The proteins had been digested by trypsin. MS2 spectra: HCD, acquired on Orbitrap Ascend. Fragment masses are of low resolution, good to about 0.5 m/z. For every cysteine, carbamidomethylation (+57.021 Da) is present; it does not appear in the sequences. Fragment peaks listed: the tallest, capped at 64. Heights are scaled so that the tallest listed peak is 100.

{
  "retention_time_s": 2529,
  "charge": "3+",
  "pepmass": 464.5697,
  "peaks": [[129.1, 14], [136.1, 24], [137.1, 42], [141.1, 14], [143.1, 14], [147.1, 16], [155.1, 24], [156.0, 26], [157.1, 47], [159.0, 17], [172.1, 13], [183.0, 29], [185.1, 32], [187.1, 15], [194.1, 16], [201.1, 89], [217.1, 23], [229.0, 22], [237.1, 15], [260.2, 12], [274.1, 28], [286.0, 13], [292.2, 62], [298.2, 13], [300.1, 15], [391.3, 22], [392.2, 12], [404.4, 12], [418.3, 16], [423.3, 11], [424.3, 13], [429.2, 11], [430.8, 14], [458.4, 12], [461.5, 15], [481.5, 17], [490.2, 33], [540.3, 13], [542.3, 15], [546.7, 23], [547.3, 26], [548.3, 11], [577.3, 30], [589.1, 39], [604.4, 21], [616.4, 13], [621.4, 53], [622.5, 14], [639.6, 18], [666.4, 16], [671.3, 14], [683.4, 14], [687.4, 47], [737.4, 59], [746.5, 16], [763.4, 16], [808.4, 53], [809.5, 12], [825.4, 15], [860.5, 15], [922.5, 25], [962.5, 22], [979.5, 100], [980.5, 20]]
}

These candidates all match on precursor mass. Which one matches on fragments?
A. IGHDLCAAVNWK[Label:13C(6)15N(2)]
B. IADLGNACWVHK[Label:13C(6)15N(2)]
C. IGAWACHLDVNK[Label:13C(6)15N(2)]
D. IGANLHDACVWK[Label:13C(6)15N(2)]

Option B, IADLGNACWVHK[Label:13C(6)15N(2)]. Matched b and y ions per candidate: 5 for A, 16 for B, 4 for C and 3 for D.

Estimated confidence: 99%
Annotation: 137.1 = y1-H2O, 155.1 = y1, 157.1 = a2, 159.0 = imm. W, 185.1 = b2, 292.2 = y2, 300.1 = b3, 391.3 = y3, 490.2 = y8^2+, 577.3 = y4, 604.4 = y10^2+, 737.4 = y5, 808.4 = y6, 809.5 = y6 isotope, 922.5 = y7, 962.5 = y8-NH3, 979.5 = y8, 980.5 = y8 isotope